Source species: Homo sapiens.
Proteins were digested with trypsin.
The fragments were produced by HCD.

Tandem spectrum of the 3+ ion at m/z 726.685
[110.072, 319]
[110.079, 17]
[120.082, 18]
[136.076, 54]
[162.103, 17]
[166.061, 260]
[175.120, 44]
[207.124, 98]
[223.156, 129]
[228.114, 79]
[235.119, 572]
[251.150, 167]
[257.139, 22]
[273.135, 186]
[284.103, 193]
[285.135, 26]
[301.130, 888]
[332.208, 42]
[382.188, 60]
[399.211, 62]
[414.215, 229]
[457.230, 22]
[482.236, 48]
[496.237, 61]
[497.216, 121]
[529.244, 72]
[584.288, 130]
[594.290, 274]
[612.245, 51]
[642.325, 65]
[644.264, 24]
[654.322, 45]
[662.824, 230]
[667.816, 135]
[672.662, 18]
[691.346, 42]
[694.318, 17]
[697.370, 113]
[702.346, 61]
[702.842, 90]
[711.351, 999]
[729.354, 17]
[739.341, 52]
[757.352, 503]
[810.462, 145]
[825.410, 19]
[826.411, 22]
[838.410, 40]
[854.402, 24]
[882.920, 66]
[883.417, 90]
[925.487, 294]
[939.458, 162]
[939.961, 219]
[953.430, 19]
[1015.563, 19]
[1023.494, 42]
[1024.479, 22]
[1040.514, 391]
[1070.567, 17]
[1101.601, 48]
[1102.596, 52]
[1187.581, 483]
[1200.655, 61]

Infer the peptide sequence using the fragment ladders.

For the precursor at m/z 726.685 in charge state 3+, the neutral mass is 2177.033 Da.

Reading from the C-terminal end, the y series starts at water plus a proton (19.018):
y1 175.120: +156.102 = R
y3 399.211: +224.091 = possibly H + S (order not shown)
y5 584.288: +185.077 = possibly A + N, or G + Q (order not shown)
y6 697.370: +113.082 = L/I
y7 810.462: +113.092 = L/I
y8 925.487: +115.025 = D
y9 1040.514: +115.027 = tentatively D
y10 1187.581: +147.067 = F
From the last y ion up to MH+: 990.46 = residues not identified by this step

b-ion series, N-terminus onward, starting at 1.007 (a proton):
b2 301.130: +300.123 = possibly H + Y, or N + W (order not shown)
b3 414.215: +113.085 = L/I
b4 529.244: +115.029 = D
b5 642.325: +113.081 = L/I
b6 757.352: +115.027 = D
b7 854.402: +97.050 = P

b 854.402 plus y 1187.581 differs from the neutral mass plus two protons by 137.06 = H

Putting the steps together: <gap 300.123>LDLDPHF<gap 115.027>DLL<gap 185.077><gap 224.091>R. This is not a full sequence. L is written for L/I.

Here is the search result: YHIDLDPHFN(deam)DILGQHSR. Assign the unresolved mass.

300.123: YH, 300.122 by calculation
115.027: N(deam), 115.027 by calculation
185.077: GQ, 185.080 by calculation
224.091: HS, 224.091 by calculation
Calculated mass 2177.029 Da; observed 2177.033 Da.

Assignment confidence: confident
Ions assigned: 110.072 (imm. H), 120.082 (imm. F), 136.076 (imm. Y), 175.120 (y_1), 207.124 (int PH-CO), 223.156 (int HI-CO), 235.119 (int PH), 251.150 (int HI), 257.139 (int HF-CO), 273.135 (a_2), 285.135 (int HF), 301.130 (b_2), 382.188 (y_3-NH3), 399.211 (y_3), 414.215 (b_3), 457.230 (int IDLD), 496.237 (b_8 2+), 497.216 (int DPHF), 529.244 (b_4), 584.288 (y_5), 594.290 (y_10 2+), 612.245 (int PHFN(deam)D), 642.325 (b_5), 662.824 (y_11 2+), 697.370 (y_6), 702.346 (y_12-H2O 2+), 702.842 (y_12-NH3 2+), 711.351 (y_12 2+), 729.354 (a_6), 739.341 (b_6-H2O), 757.352 (b_6), 810.462 (y_7), 825.410 (y_14 2+), 826.411 (a_7), 854.402 (b_7), 882.920 (y_15 2+), 883.417 (y_15 2+ M+1), 925.487 (y_8), 939.458 (y_16 2+), 939.961 (y_16 2+ M+1), 1023.494 (y_9-NH3), 1040.514 (y_9), 1187.581 (y_10)